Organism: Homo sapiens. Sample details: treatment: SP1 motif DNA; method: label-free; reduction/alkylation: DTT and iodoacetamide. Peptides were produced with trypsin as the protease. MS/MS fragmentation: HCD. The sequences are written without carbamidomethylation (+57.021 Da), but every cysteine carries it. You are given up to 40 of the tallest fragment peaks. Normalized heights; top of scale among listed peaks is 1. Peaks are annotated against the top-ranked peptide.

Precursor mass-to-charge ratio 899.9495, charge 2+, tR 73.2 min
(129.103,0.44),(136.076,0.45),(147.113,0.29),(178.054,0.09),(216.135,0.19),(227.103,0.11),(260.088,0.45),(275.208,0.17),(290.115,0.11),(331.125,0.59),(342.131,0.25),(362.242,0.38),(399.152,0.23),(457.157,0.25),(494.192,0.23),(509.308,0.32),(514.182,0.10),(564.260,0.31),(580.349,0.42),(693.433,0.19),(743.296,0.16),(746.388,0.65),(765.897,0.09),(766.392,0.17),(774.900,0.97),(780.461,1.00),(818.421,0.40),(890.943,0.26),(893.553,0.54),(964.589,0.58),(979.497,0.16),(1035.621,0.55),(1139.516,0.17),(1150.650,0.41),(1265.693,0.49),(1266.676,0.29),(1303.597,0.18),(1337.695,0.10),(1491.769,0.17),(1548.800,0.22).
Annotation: y1 = 147.113; y2 = 275.208; y3 = 362.242; y4 = 509.308; y5 = 580.349; y6 = 693.433; y7 = 780.461; y8 = 893.553; y9 = 964.589; y10 = 1035.621; y11 = 1150.650; y12 = 1265.693; y14 = 1491.769; y14^2 = 746.388; y15 = 1548.800; y15^2 = 774.900; y16^2 = 818.421; y1-H2O = 129.103; y15-H2O^2 = 765.897; y15-NH3^2 = 766.392; b3-H2O = 290.115; precursor-H2O^2 = 890.943; internal-SK = 216.135; internal-PE = 227.103; internal-PED = 342.131; internal-GPED = 399.152; internal-PEDD = 457.157; imm Y = 136.076
Peptide matches:
1. YSGPEDDAAISLAFSKK 0.99
Molecular formula: C80H123N19O28
Bond coverage: 15 of 16
Taxon: Homo sapiens
Measured neutral mass: 1797.884 Da
Order not fixed by the main ion series: P4-E5